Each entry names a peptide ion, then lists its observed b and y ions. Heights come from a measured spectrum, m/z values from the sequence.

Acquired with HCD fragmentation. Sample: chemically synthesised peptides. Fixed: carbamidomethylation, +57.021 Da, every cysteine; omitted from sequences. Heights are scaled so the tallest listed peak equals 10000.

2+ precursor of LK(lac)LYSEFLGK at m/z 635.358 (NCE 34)
147.113 | 2106 y1+
204.134 | 3730 y2+
314.207 | 10000 b2+
317.218 | 3704 y3+
422.216 | 398 y7++
427.292 | 2220 b3+
464.287 | 2720 y4+
578.816 | 579 y9++
593.329 | 1142 y5+
680.361 | 4058 y6+
843.425 | 7397 y7+
953.498 | 350 b7+
956.509 | 9419 y8+
1066.582 | 382 b8+
1156.625 | 1765 y9+

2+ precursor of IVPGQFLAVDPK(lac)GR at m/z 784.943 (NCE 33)
175.119 | 469 y1+
213.160 | 579 b2+
232.140 | 319 y2+
367.234 | 76 b4+
432.257 | 116 y3+
529.309 | 10000 y4+
642.361 | 91 b6+
644.336 | 2067 y5+
669.377 | 115 b12++
678.867 | 1952 y12++
728.401 | 181 y13++
743.405 | 2617 y6+
814.442 | 5815 y7+
927.526 | 3789 y8+
1074.594 | 3364 y9+
1202.653 | 333 y10+
1259.674 | 1180 y11+
1356.727 | 2445 y12+

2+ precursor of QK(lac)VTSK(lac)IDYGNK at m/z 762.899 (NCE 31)
147.113 | 2361 y1+
261.156 | 2374 y2+
318.177 | 4907 y3+
329.182 | 6387 b2+
428.250 | 3647 b3+
481.241 | 10000 y4+
498.753 | 402 y8++
522.782 | 165 b8++
529.298 | 183 b4+
596.267 | 6772 y5+
598.812 | 276 y10++
616.330 | 471 b5+
709.352 | 4653 y6+
816.446 | 599 b6+
909.468 | 2690 y7+
996.500 | 5210 y8+
1097.547 | 9468 y9+
1196.616 | 7334 y10+
1207.620 | 92 b9+
1396.732 | 702 y11+

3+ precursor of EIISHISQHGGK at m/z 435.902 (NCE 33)
147.113 | 1002 y1+
199.611 | 863 y4++
204.134 | 1187 y2+
243.134 | 419 b2+
261.156 | 4397 y3+
307.156 | 1023 y6++
398.215 | 3770 y4+
432.228 | 6699 y8++
475.744 | 7729 y9++
523.275 | 540 b9++
526.273 | 550 y5+
532.286 | 2646 y10++
580.296 | 613 b11++
613.305 | 10000 y6+
726.389 | 7563 y7+
863.448 | 699 y8+
950.480 | 782 y9+

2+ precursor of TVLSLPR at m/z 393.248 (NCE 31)
175.119 | 1587 y1+
201.123 | 5122 b2+
236.648 | 110 y4++
272.172 | 99 y2+
293.190 | 143 y5++
314.207 | 108 b3+
385.256 | 4448 y3+
401.239 | 166 b4+
472.288 | 7266 y4+
585.372 | 10000 y5+
611.376 | 39 b6+

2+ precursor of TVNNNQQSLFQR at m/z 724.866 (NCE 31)
175.119 | 10000 y1+
201.123 | 4534 b2+
303.178 | 3738 y2+
315.166 | 2064 b3+
389.714 | 790 y6++
429.209 | 1710 b4+
450.246 | 5684 y3+
563.330 | 2433 y4+
624.808 | 671 y10++
650.362 | 5278 y5+
671.311 | 1210 b6+
778.421 | 4006 y6+
799.369 | 720 b7+
906.479 | 2314 y7+
1020.522 | 1221 y8+
1134.565 | 1600 y9+
1248.608 | 1460 y10+
1347.676 | 336 y11+

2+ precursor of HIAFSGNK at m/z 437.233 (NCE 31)
147.113 | 4817 y1+
251.150 | 8384 b2+
261.156 | 1100 y2+
318.177 | 1664 y3+
322.187 | 7549 b3+
364.180 | 430 b7++
405.209 | 2185 y4+
469.256 | 1167 b4+
552.278 | 1187 y5+
556.288 | 1626 b5+
613.309 | 1078 b6+
623.315 | 10000 y6+
727.352 | 1592 b7+
736.399 | 3806 y7+

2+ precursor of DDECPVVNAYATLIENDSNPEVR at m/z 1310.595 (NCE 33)
175.119 | 4551 y1+
231.061 | 3948 b2+
274.187 | 5845 y2+
360.104 | 7256 b3+
403.230 | 1743 y3+
500.283 | 6758 y4+
520.134 | 4829 b4+
701.358 | 8457 y6+
716.256 | 3357 b6+
815.324 | 2214 b7+
930.428 | 4377 y8+
1059.470 | 10000 y9+
1172.554 | 6973 y10+
1285.638 | 5034 y11+
1386.686 | 6743 y12+
1457.723 | 5654 y13+
1805.866 | 4475 y16+

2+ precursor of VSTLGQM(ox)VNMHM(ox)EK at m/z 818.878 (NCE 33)
147.113 | 4558 y1+
187.108 | 2617 b2+
276.155 | 3743 y2+
288.155 | 6836 b3+
423.191 | 2328 y3+
560.250 | 3918 y4+
618.762 | 2739 y10++
675.304 | 3718 y11++
691.290 | 3184 y5+
805.333 | 7656 y6+
904.402 | 5181 y7+
1051.437 | 5264 y8+
1236.517 | 10000 y10+

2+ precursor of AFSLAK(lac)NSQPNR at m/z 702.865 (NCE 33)
175.119 | 2141 y1+
219.113 | 3623 b2+
289.162 | 332 y2+
306.145 | 2981 b3+
358.178 | 258 y6++
386.215 | 7637 y3+
419.229 | 535 b4+
490.266 | 666 b5+
514.273 | 1295 y4+
601.305 | 2656 y5+
690.382 | 219 b6+
715.348 | 6792 y6+
915.464 | 7437 y7+
986.501 | 10000 y8+
1099.585 | 2849 y9+
1186.617 | 4834 y10+

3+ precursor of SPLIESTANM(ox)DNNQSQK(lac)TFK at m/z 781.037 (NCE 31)
147.113 | 10000 y1+
185.092 | 7109 b2+
294.181 | 3757 y2+
298.176 | 9492 b3+
362.205 | 318 y5++
395.229 | 3730 y3+
411.260 | 4219 b4+
469.751 | 517 y7++
526.772 | 256 y8++
540.303 | 4644 b5+
583.794 | 994 y9++
595.345 | 6494 y4+
714.825 | 284 y11++
723.404 | 2367 y5+
771.846 | 2177 y12++
799.420 | 1692 b8+
810.436 | 6318 y6+
913.463 | 1533 b9+
938.494 | 3130 y7+
1022.468 | 715 y17++
1052.537 | 894 y8+
1127.536 | 475 y19++
1166.580 | 242 y9+
1175.525 | 2717 b11+
1281.607 | 193 y10+